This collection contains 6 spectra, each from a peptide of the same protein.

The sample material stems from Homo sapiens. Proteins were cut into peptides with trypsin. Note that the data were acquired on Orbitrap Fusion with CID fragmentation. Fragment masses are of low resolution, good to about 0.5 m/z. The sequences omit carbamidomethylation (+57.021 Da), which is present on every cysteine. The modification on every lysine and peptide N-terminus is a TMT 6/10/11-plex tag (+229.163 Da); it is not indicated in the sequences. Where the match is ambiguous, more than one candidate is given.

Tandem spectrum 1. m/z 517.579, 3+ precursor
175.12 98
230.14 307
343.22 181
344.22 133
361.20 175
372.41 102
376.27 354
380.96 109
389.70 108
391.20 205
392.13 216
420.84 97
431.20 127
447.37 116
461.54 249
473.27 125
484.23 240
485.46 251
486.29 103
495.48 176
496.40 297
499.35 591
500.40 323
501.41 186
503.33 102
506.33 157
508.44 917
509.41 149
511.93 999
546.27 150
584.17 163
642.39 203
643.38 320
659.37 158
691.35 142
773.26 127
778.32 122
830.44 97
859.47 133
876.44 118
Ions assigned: 175.12 = y1 +R; 584.17 = y4 +DYM; 361.20 = y5(2+) +H; 778.32 = y6 +G; 389.70 = y6(2+); 503.33 = y8(2+) +IN; 546.27 = b3 +DSN; 659.37 = b4 +I; 773.26 = b5 +N; 830.44 = b6 +G; 484.23 = b7(2+) +H; 642.39 = b4-17; 511.93 = precursor-18(3+)
Peptide: DSNINGHDYMR
Estimated probability: 0.99

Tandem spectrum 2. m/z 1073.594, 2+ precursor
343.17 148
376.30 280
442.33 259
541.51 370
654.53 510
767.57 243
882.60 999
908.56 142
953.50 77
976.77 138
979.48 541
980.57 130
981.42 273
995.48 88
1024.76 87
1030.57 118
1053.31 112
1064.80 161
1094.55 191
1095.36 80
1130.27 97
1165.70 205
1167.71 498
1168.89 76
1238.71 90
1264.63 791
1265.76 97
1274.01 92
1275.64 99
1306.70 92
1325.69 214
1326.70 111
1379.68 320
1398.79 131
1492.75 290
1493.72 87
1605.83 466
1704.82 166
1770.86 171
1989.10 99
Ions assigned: 376.30 = y1 +K; 908.56 = y5; 979.48 = y6 +A; 1094.55 = y7 +D; 1264.63 = y9 +GL; 1379.68 = y10 +D; 1492.75 = y11 +I; 1605.83 = y12 +I; 1704.82 = y13 +V; 343.17 = b1 +L; 442.33 = b2 +V; 541.51 = b3 +V; 654.53 = b4 +I; 767.57 = b5 +I; 882.60 = b6 +D; 1167.71 = b9 +GLD; 1238.71 = b10 +A; 1398.79 = b11 +C; 1770.86 = b14 +EQD; 1024.76 = a8; 1064.80 = precursor-18(2+); 980.57 = y6 isotope; 1095.36 = y7 isotope; 1168.89 = b9 isotope; 1265.76 = y9 isotope; 1493.72 = y11 isotope
Peptide: LVVIIDGLDACEQDK
Estimated probability: 0.99

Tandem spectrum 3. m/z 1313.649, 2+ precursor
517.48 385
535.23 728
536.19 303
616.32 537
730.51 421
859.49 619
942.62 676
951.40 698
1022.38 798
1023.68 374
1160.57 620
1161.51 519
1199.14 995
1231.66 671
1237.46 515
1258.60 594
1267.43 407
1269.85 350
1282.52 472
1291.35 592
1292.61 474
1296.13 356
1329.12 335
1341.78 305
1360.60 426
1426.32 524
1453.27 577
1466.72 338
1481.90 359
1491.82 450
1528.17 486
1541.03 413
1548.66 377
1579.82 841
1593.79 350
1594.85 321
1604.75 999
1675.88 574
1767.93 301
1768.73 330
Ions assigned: 535.23 = y4; 951.40 = y8; 1022.38 = y9 +A; 1466.72 = y13; 1579.82 = y14 +L; 1767.93 = y16 +TS; 517.48 = b3 +LSS; 616.32 = b4 +V; 730.51 = b6 +GG; 859.49 = b7 +E; 1160.57 = b10 +TSL; 1231.66 = b11 +A; 1360.60 = b12 +E; 1491.82 = b13 +M; 1604.75 = b14 +I; 1675.88 = b15 +A; 536.19 = y4 isotope; 1161.51 = b10 isotope
Peptide: LSSVGGETSLAEMIATLSDACER
Estimated probability: 0.99

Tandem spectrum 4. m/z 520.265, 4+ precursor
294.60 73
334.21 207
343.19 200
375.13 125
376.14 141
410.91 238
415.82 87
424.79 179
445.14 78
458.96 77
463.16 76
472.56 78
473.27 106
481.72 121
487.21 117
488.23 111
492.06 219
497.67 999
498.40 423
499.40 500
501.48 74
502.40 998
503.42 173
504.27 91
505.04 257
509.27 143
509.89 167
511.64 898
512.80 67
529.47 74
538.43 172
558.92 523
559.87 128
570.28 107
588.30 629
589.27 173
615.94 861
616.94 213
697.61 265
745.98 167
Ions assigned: 376.14 = y1 +K; 502.40 = y6(2+); 558.92 = y7(2+) +I; 615.94 = y8(2+) +N; 697.61 = y9(2+) +Y; 745.98 = y10(2+) +P; 497.67 = y10(3+); 487.21 = b3 +AGE; 588.30 = b4 +T; 481.72 = b7(2+) +PYN; 538.43 = b8(2+) +I; 570.28 = b4-18; 529.47 = b8-18(2+); 589.27 = b4 isotope
Peptide: AGETPYNIDCSHQK
Estimated probability: 0.99

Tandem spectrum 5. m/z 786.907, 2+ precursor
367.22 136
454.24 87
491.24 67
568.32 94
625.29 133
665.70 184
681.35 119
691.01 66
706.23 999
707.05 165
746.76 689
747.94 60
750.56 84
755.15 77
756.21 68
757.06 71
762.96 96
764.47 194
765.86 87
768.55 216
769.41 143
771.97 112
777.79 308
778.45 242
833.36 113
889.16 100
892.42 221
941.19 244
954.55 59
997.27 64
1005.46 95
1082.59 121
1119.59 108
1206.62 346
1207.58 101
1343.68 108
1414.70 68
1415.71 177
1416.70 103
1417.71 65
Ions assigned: 491.24 = y4; 892.42 = y7 +SWQ; 1005.46 = y8 +L; 1119.59 = y9 +N; 1206.62 = y10 +S; 367.22 = b1 +H; 454.24 = b2 +S; 568.32 = b3 +N; 681.35 = b4 +L; 768.55 = b5 +S; 954.55 = b6 +W; 1082.59 = b7 +Q; 691.01 = b10-18(2+); 777.79 = precursor-18(2+); 1207.58 = y10 isotope
Peptide: HSNLSWQSQTR
Estimated probability: 0.99

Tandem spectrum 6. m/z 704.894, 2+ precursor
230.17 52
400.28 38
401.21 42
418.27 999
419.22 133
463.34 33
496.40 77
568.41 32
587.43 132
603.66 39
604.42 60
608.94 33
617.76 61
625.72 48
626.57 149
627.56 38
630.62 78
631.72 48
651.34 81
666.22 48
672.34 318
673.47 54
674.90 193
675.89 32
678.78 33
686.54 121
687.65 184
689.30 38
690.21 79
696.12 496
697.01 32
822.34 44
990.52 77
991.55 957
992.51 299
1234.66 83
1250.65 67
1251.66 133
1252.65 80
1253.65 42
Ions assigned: 418.27 = y4; 822.34 = y8; 587.43 = b1 +K; 991.55 = b5; 1234.66 = b8 +SGV; 400.28 = y4-18; 401.21 = y4-17; 689.30 = y7-18; 690.21 = y7-17; 696.12 = precursor-18(2+); 419.22 = y4 isotope; 992.51 = b5 isotope
Peptide: KDSSDSGVR
Estimated probability: 0.95

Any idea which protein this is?
Kinase D-interacting substrate of 220 kDa (KIDINS220, Q9ULH0).